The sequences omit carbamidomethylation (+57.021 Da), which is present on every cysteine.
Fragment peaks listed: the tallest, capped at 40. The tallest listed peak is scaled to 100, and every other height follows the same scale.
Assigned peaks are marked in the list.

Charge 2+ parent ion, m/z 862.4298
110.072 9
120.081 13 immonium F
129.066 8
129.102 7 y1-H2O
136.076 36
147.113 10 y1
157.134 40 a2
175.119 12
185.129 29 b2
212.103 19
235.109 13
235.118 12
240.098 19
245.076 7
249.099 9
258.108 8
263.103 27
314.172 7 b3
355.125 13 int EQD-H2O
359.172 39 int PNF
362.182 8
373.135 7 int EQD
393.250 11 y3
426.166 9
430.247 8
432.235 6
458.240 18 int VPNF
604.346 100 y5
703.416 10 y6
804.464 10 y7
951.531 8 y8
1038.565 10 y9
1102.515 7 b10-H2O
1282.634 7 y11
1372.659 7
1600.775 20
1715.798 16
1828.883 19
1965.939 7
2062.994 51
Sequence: ALEQDESFTVPNFVK
Assignment confidence: 99%
Modifications: none
Calculated monoisotopic mass: 1722.8465 Da
Error: -0.8 ppm
Backbone bonds with an ion: 10 of 14
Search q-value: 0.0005
Protein match: Zinc finger protein 593 homolog (SFRICE_008974, A0A2H1VTP7)
Precursor neutral mass: 1722.845 Da
Peptide ends: one end was not made by the enzyme

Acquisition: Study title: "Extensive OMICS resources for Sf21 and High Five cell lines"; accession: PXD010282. The study's record names Spodoptera frugiperda and Trichoplusia ni. Sample conditions: strain: Sf21; material: cells; extract: tryptic peptides, high pH reversed-phase prefractionated; method: MaxQuant Andromeda peak list, HCD FTMS. The digest was prepared with trypsin. Fragments with a clear isotope pattern were recalculated as singly charged ions.